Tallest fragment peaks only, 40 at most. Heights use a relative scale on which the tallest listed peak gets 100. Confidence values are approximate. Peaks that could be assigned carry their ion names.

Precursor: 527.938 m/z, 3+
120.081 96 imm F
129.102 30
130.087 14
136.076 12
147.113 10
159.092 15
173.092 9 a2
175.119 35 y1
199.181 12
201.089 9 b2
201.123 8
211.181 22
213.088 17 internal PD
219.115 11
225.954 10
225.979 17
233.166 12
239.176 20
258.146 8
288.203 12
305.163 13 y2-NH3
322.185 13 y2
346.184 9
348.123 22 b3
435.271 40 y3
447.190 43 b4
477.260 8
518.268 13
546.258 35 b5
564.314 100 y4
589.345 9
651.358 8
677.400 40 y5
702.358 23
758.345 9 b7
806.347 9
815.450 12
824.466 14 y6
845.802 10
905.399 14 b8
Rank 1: AEM(ox)VVPDFLELFR - 0.99
Mods: oxidation on M3; Molecular formula: C73H112N16O21S; Matched intensity: 62%; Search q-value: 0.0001; Measured neutral mass: 1580.792 Da; Order not fixed by the main ion series: A1-E2, P6-D7

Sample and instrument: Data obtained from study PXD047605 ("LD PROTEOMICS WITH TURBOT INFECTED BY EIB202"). Sample organism: Scophthalmus maximus. Sample details: material: liver lipid droplets; time: 48 hours post-injection; treatment: PBS injection (control). The enzyme used for digestion was trypsin. Spectra were recorded on Q Exactive HF using HCD fragmentation.